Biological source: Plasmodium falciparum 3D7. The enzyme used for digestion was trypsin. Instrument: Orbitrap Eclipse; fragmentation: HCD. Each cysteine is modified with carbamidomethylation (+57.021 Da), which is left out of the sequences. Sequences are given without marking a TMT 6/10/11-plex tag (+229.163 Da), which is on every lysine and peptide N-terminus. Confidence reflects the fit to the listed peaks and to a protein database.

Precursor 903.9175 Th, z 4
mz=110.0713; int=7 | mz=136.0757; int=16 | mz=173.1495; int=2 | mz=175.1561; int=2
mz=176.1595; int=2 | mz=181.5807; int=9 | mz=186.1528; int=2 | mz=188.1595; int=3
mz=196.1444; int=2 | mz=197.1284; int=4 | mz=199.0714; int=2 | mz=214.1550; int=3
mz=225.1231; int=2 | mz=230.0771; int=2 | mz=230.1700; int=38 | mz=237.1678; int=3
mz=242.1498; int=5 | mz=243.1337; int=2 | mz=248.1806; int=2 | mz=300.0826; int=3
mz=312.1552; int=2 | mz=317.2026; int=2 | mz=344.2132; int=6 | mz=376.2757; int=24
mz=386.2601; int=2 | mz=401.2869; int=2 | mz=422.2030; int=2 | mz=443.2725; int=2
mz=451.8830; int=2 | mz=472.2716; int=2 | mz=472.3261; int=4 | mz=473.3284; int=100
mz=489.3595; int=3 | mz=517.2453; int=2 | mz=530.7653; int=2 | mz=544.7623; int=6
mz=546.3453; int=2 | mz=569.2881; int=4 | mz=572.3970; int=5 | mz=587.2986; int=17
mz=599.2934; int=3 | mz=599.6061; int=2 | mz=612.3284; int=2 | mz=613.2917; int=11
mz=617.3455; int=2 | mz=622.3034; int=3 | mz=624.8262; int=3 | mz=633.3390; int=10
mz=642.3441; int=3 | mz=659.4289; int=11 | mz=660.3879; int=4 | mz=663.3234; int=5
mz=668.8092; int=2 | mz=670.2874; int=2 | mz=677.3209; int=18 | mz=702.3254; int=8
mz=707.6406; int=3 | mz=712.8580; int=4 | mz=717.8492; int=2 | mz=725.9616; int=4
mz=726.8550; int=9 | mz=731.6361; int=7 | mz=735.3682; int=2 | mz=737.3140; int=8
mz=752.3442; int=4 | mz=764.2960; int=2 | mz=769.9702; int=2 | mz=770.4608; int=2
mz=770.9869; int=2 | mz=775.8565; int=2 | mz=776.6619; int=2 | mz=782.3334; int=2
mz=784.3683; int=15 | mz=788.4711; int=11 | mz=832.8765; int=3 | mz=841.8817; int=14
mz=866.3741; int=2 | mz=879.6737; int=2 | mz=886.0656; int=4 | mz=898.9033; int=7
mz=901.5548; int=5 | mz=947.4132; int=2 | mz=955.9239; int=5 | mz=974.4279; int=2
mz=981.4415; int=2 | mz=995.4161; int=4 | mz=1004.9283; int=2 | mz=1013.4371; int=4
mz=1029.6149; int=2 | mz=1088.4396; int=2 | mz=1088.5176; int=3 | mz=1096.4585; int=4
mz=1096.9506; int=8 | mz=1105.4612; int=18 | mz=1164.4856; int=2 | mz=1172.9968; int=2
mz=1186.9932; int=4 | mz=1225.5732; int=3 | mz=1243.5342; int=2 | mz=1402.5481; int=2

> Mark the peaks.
{"y1 +K": 376.2757, "y2 +P": 473.3284, "y2++": 237.1678, "y3 +V": 572.3970, "y4 +S": 659.4289, "y5 +E": 788.4711, "y6 +I": 901.5548, "y7 +Q": 1029.6149, "b1 +N": 344.2132, "b2 +Q": 472.2716, "b3 +D": 587.2986, "b4 +D": 702.3254, "b7 +RTE": 1088.5176, "b7++": 544.7623, "b8 +H": 1225.5732, "b8++": 613.2917, "b9++ +Q": 677.3209, "b9+++": 451.8830, "b10++ +V": 726.8550, "b11++ +D": 784.3683, "b12++ +D": 841.8817, "b13++ +N": 898.9033, "b13+++": 599.6061, "b14++ +N": 955.9239, "b15++ +D": 1013.4371, "b17+++ +S[+79.9663]D": 769.9702, "y5-H2O": 770.4608, "b3-H2O": 569.2881, "b9-NH3++": 668.8092, "b10-H2O++": 717.8492, "b11-NH3++": 775.8565, "b12-H2O++": 832.8765, "b14-NH3++": 947.4132, "b15-NH3++": 1004.9283, "b17-H3PO4++": 1105.4612, "b18-H3PO4++": 1186.9932, "b19-H3PO4++": 1243.5342, "internal VP": 197.1284, "internal LQ-CO": 214.1550, "internal IE-H2O": 225.1231, "internal DN": 230.0771, "internal LQ": 242.1498, "internal IE": 243.1337, "Imm-H": 110.0713, "Imm-Y": 136.0757, "tag ion": 230.1700}

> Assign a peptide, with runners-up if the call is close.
{"NQDDRTEHQVDDNNDS[+79.9663]DYLQIESVPK": "firm"}

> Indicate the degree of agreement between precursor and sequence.
Expected m/z 903.9177; deviation -0.3 ppm.

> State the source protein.
Potassium channel K1 (K1, Q8I5E6), residues 1441 to 1466.

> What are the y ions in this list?
y1, y2, y3, y4, y5, y6 and y7.